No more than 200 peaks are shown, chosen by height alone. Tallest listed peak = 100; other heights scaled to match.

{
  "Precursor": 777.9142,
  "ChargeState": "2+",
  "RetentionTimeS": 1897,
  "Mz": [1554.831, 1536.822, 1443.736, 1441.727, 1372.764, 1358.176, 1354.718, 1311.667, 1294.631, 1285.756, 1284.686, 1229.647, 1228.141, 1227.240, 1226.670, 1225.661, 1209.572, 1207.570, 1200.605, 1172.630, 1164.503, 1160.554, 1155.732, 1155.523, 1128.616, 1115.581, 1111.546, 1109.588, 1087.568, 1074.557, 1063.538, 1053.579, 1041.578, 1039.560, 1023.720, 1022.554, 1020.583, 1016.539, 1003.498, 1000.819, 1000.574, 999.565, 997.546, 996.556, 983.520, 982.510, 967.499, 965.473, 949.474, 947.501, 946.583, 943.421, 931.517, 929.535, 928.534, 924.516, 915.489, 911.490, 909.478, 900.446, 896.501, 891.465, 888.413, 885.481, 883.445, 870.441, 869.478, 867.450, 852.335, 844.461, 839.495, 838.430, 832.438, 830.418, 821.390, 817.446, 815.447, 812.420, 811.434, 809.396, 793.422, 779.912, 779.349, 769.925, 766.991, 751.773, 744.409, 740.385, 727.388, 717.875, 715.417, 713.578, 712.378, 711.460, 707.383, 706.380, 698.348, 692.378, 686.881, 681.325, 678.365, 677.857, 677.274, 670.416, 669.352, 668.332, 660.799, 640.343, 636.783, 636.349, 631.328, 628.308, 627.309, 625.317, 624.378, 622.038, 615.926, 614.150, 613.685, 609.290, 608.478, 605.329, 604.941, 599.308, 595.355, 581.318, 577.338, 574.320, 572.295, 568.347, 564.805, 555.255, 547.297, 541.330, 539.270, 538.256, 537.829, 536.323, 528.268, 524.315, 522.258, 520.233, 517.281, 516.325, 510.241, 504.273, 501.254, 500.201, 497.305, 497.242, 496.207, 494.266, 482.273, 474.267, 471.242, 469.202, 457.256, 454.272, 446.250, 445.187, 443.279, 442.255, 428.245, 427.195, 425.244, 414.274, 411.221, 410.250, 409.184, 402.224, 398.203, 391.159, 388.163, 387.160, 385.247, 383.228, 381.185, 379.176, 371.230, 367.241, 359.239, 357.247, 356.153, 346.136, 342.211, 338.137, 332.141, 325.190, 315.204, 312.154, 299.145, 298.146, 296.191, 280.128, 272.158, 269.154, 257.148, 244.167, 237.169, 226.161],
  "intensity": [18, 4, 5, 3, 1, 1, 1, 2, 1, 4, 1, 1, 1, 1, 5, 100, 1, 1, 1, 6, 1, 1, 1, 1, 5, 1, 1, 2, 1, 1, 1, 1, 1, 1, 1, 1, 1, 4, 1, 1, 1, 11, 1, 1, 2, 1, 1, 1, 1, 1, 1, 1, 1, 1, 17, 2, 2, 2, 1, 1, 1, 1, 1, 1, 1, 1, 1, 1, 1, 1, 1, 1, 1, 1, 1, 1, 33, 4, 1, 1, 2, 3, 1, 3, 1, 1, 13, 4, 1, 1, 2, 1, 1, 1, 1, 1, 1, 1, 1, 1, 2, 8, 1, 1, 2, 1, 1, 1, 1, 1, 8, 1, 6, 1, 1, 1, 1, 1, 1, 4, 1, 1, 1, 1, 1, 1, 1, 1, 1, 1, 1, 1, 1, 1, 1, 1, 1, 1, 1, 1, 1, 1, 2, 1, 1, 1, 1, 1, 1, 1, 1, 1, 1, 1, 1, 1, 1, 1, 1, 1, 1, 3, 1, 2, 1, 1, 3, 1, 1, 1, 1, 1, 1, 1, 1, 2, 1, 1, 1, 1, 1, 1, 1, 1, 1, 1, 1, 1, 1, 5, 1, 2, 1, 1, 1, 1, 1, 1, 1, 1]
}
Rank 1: LSEPEAIALNAMAPK
Estimated confidence: almost certain
Alternatives: none in contention
Precursor mass error: +1.0 ppm | Bond coverage: 13 of 14 | Protein match: Eukaryotic translation initiation factor 3 subunit F (AM587_10014435, W2MXQ8) | Taxon: Phytophthora nicotianae
Marked peaks: {"244.167": "y2", "315.204": "y3", "446.250": "y4", "517.281": "y5", "631.328": "y6", "744.409": "y7", "815.447": "y8", "928.534": "y9", "999.565": "y10", "1128.616": "y11", "564.805": "y11^2+", "1225.661": "y12", "1354.718": "y13", "677.857": "y13^2+", "1441.727": "y14", "627.309": "b6", "740.385": "b7", "811.434": "b8", "924.516": "b9", "1109.588": "b11", "1311.667": "b13", "727.388": "y7-17", "911.490": "y9-17", "669.352": "y13-17^2+", "712.378": "y14-18^2+", "312.154": "b3-18", "538.256": "b5-18", "609.290": "b6-18", "793.422": "b8-18", "1294.631": "b13-17", "599.308": "a6", "1554.831": "precursor", "388.163": "int. NAMA", "628.308": "b6 M+1", "678.365": "y13^2+ M+1", "929.535": "y9 M+1", "1000.574": "y10 M+1", "1226.670": "y12 M+1"}

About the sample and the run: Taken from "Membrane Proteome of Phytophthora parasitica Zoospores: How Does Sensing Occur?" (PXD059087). Sample species: Phytophthora nicotianae. Experimental condition: material: zoospore flagella membrane fraction; time: zoospore stage; medium: V8 liquid medium, then 2% water agar for 7 days, zoospores released in water; extract: membrane-enriched (Mem-PER), SDS-PAGE gel band in-gel tryptic digest. The digest was prepared with trypsin. Acquisition instrument: timsTOF Pro.